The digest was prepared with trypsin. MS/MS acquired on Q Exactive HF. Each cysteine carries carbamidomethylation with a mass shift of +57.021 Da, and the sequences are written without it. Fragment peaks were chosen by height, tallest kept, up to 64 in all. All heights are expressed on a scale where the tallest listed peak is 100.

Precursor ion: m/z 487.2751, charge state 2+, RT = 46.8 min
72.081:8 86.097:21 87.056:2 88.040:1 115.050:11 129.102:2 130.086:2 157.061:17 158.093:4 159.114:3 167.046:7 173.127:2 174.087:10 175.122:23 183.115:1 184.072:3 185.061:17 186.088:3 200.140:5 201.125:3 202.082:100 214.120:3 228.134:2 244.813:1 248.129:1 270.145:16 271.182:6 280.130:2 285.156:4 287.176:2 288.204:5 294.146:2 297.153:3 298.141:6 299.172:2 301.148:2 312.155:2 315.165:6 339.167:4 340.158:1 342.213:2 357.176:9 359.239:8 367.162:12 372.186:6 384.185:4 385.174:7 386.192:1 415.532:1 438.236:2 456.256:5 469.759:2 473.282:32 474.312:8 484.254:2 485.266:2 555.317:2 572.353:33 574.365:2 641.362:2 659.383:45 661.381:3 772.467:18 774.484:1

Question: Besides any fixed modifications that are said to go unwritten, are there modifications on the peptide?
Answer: None.

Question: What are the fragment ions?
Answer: immonium V at 72.08, immonium L/I at 86.10, immonium N at 87.06, y1-NH3 at 158.09, int(LS-CO) at 173.13, a2 at 174.09, y1 at 175.12, int(LS-H2O) at 183.12, b2-H2O at 184.07, int(NA) at 186.09, int(NL-CO) at 200.14, int(LS) at 201.13, b2 at 202.08, int(VN) at 214.12, int(NL) at 228.13, int(VNA) at 285.16, a3 at 287.18, y2 at 288.20, b3-H2O at 297.15, b3-NH3 at 298.14, int(NAI) at 299.17, int(SVN) at 301.15, b3 at 315.17, y3-NH3 at 342.21, y3 at 359.24, int(SVNA) at 372.19, b4-H2O at 384.19, b4-NH3 at 385.17, y4-NH3 at 456.26, y4 at 473.28, y5-NH3 at 555.32, y5 at 572.35, y6 at 659.38, y7 at 772.47

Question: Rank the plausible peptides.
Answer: SNLSVNAIR (0.99)